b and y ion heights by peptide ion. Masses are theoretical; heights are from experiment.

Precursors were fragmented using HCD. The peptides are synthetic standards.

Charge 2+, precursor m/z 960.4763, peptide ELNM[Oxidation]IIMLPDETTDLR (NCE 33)
175.119  225 [y1]
243.134  327 [b2]
288.203  286 [y2]
357.177  999 [b3]
504.212  96 [b4]
605.325  37 [y5]
617.296  60 [b5]
730.380  22 [b6]
734.368  140 [y6]
849.395  21 [y7]
946.448  585 [y8]
1059.532  214 [y9]
1190.572  372 [y10]
1303.656  359 [y11]
1416.740  72 [y12]

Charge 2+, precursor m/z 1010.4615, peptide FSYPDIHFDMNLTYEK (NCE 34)
147.113  999 [y1]
235.108  481 [b2]
276.155  741 [y2]
439.219  588 [y3]
540.266  544 [y4]
649.298  516 [y10²⁺]
1013.461  423 [y8]
1160.529  727 [y9]
1297.588  357 [y10]

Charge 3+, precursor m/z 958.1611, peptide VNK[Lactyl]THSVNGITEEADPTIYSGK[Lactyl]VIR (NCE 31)
175.119  251 [y1]
214.119  17 [b2]
258.145  23 [b4²⁺]
288.203  86 [y2]
387.271  91 [y3]
414.235  59 [b3]
476.746  14 [b8²⁺]
504.298  23 [y8²⁺]
505.257  99 [b9²⁺]
515.282  30 [b4]
554.822  10 [y9²⁺]
561.799  39 [b10²⁺]
587.388  51 [y4]
603.348  410 [y10²⁺]
612.323  56 [b11²⁺]
644.409  244 [y5]
652.341  84 [b5]
676.844  61 [b12²⁺]
731.441  422 [y6]
739.373  85 [b6]
741.365  91 [b13²⁺]
834.397  47 [b15²⁺]
838.442  170 [b7]
882.924  3 [b16²⁺]
894.504  871 [y7]
933.447  31 [b17²⁺]
952.485  180 [b8]
989.989  33 [b18²⁺]
1007.588  261 [y8]
1009.506  200 [b9]
1108.636  142 [y9]
1122.590  363 [b10]
1205.689  999 [y10]
1223.638  86 [b11]
1243.606  8 [b22²⁺]
1320.716  264 [y11]
1330.182  9 [y23²⁺]
1352.680  39 [b12]
1391.753  125 [y12]
1481.723  19 [b13]
1520.796  38 [y13]
1552.760  35 [b14]
1667.787  136 [b15]
1750.886  18 [y15]
1865.888  6 [b17]

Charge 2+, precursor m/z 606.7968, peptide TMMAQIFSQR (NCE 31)
175.119  517 [y1]
233.095  999 [b2]
325.685  27 [y5²⁺]
364.136  209 [b3]
390.210  236 [y3]
425.233  48 [y7²⁺]
435.173  58 [b4]
537.278  496 [y4]
650.362  557 [y5]
778.421  550 [y6]
849.458  851 [y7]
980.498  963 [y8]
1038.475  14 [b9]
1111.539  23 [y9]

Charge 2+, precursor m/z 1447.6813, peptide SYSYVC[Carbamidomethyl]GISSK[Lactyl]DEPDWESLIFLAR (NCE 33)
175.119  708 [y1]
246.156  351 [y2]
251.103  534 [b2]
338.135  270 [b3]
359.240  370 [y3]
506.309  877 [y4]
600.266  293 [b5]
1134.631  557 [y9]
1346.710  999 [y11]
1590.780  563 [y13]

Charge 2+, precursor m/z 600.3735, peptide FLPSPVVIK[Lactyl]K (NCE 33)
147.113  131 [y1]
261.160  220 [b2]
347.229  279 [y2]
358.213  73 [b3]
378.255  905 [y6²⁺]
421.771  107 [y7²⁺]
460.313  255 [y3]
470.297  321 [y8²⁺]
559.381  425 [y4]
658.450  146 [y5]
755.503  999 [y6]
842.535  287 [y7]
939.587  722 [y8]

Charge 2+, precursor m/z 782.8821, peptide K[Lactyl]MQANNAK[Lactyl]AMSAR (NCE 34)
175.119  716 [y1]
246.156  82 [y2]
332.164  371 [b2]
333.188  225 [y3]
368.195  103 [y6²⁺]
460.222  277 [b3]
464.229  287 [y4]
535.266  446 [y5]
682.824  283 [y12²⁺]
735.382  303 [y6]
806.419  207 [y7]
920.462  278 [y8]
1034.505  526 [y9]
1105.542  764 [y10]
1233.600  999 [y11]
1364.641  389 [y12]

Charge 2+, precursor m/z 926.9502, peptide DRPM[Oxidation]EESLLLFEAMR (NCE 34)
175.119  999 [y1]
272.135  289 [b2]
377.197  207 [y3]
544.258  76 [b9²⁺]
653.308  148 [y5]
766.392  129 [y6]
791.386  70 [y13²⁺]
869.437  262 [y14²⁺]
879.476  158 [y7]
974.425  65 [b8]
1079.592  178 [y9]
1087.509  104 [b9]
1200.593  95 [b10]
1208.634  158 [y10]

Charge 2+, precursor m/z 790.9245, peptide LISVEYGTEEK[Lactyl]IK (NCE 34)
147.113  196 [y1]
260.197  37 [y2]
314.207  196 [b3]
413.276  468 [b4]
520.269  39 [y8²⁺]
542.318  112 [b5]
762.403  86 [b7]
876.467  532 [y7]
1039.531  923 [y8]
1168.573  999 [y9]

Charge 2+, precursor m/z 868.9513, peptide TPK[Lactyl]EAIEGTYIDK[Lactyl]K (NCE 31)
147.113  311 [y1]
199.108  142 [b2]
347.229  999 [y2]
399.224  377 [b3]
462.256  447 [y3]
513.261  7 [y8²⁺]
528.266  463 [b4]
575.340  194 [y4]
599.304  445 [b5]
695.840  1 [b12²⁺]
712.388  131 [b6]
738.403  171 [y5]
769.901  10 [y12²⁺]
818.427  234 [y13²⁺]
839.451  135 [y6]
841.430  184 [b7]
896.472  421 [y7]
898.452  63 [b8]
999.499  41 [b9]
1025.515  332 [y8]
1138.599  320 [y9]
1162.563  20 [b10]
1209.636  380 [y10]
1275.647  6 [b11]
1338.679  278 [y11]
1390.674  33 [b12]
1538.795  158 [y12]
1590.790  7 [b13]
1635.848  7 [y13]